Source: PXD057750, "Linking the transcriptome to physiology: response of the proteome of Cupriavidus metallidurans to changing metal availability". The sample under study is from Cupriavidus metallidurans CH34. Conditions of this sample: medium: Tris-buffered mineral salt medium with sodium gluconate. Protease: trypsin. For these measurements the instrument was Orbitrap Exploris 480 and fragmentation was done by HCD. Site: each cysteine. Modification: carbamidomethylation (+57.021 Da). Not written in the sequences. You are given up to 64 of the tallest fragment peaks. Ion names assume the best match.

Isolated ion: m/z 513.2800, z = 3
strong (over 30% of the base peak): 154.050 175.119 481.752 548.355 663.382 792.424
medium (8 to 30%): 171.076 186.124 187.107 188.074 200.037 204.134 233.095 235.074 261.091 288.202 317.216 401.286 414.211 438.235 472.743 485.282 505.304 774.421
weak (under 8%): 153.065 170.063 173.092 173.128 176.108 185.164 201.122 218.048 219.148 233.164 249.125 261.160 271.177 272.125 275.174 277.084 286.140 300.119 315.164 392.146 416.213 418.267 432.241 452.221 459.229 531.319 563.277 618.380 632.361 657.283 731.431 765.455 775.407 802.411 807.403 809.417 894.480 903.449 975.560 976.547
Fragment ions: 317.216 y3; 432.241 y4; 531.319 y5; 632.361 y6; 731.431 y7; 975.560 y9; 249.125 b2; 563.277 b5; 807.403 b7
Match: FTGKEPFVTVDGLK (fairly confident, 85%); none of these (doubtful, 15%)
Formula: C72H112N16O21
Calculated mass: 1536.8188 Da
Precursor mass error: -0.4 ppm
Backbone bonds with an ion: 7 of 13
Source protein: NAD-dependent epimerase/dehydratase (Rmet_4170, Q1LFN9)
Location: 303-316
Protein's organism: Cupriavidus metallidurans
Probably co-isolated: SM[Oxidation]EDFLIR [z=2] - 175.119 y1; 235.074 b2; 288.202 y2; 401.286 y3; 548.355 y4; 663.382 y5; 792.424 y6